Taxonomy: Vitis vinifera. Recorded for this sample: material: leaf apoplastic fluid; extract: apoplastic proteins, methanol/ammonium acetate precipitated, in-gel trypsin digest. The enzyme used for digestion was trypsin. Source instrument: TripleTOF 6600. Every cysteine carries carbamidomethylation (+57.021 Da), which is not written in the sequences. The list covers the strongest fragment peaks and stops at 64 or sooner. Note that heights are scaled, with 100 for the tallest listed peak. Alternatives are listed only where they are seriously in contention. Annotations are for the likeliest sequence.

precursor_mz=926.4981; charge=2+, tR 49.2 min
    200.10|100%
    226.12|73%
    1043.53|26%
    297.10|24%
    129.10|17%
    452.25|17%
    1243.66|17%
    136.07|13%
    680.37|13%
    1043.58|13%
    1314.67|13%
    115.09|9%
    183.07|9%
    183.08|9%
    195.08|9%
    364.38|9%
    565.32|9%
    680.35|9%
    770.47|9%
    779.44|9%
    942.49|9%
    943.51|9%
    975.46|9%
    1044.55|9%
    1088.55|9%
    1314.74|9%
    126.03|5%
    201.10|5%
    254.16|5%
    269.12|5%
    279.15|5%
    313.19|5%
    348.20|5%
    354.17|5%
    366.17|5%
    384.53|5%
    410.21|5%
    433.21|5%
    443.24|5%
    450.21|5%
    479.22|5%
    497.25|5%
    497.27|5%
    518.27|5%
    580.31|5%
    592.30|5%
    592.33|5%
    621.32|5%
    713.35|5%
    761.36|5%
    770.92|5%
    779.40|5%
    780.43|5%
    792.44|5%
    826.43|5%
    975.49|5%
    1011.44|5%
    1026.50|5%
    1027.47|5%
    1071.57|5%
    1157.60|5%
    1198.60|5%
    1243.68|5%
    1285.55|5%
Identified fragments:
y1-H2O 129.10
imm. Y 136.07
b2-NH3 183.08
b2 200.10
b2 13C 201.10
internal PQ 226.12
b3 313.19
internal LYA 348.20
y4 452.25
internal TYVD 479.22
internal PQASI 497.27
y5 565.32
b6-NH3 592.30
y6 680.37
y13-NH3++ 713.35
y7 779.44
y7 13C 780.43
b8-NH3 792.44
y8 942.49
y9-NH3 1026.50
y9 1043.53
y11 1243.66
y12 1314.67
Candidate sequences: {"AQLPQASITYVDLYAAK": "99%"}
Modifications: none
Chemical formula: C85H134N20O26
Calculated monoisotopic mass: 1850.9778 Da
Precursor mass error: +2.1 ppm
Bond coverage: 10 of 16
Neutral mass: 1850.982 Da
Residues whose order the peaks leave open: A1-Q2, P4-Q5, S7-I8, Y14-K17